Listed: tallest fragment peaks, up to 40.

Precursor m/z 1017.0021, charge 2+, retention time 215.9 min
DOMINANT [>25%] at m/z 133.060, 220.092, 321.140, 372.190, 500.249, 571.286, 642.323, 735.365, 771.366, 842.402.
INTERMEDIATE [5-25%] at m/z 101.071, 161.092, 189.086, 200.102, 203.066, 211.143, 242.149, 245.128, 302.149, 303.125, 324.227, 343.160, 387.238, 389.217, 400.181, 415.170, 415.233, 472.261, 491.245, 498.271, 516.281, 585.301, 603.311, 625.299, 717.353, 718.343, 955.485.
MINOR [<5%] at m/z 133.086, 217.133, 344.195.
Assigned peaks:
133.060 → y(1) +N
220.092 → y(2) +S
321.140 → y(3) +T
491.245 → y(5) +GI
735.365 → y(7) +PF
372.190 → b(3) +[Gln->pyro-Glu]-QFL
500.249 → b(4) +Q
571.286 → b(5) +A
642.323 → b(6) +A
771.366 → b(7) +E
842.402 → b(8) +A
955.485 → b(9) +I
203.066 → y(2)-NH3
717.353 → y(7)-H2O
718.343 → y(7)-NH3
625.299 → b(6)-NH3
344.195 → a(3)
161.092 → int. TS-CO
189.086 → int. TS
200.102 → int. QA
211.143 → int. IP
217.133 → int. PF-CO
242.149 → int. LQ
245.128 → int. PF
302.149 → int. PFG
343.160 → int. AAEA
389.217 → int. FLQ
400.181 → int. QAAE
415.233 → int. IPFG
516.281 → int. PFGIT
603.311 → int. PFGITS
101.071 → immonium Q
Putative IDs:
1. [Gln->pyro-Glu]-QFLQAAEAIDDIPFGITSN [very high, 99%]
Error: +5.3 ppm
Protein match: Protein disulfide-isomerase (P4HB, P07237)
Position in protein: 171-189

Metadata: Taxonomy: Homo sapiens. Sample details: material: prostate tissue (FFPE radical prostatectomy); extract: whole cell protein extract, SAX fractionated; method: Super-SILAC spike-in reference, Q Exactive. Spectra were acquired by HCD fragmentation.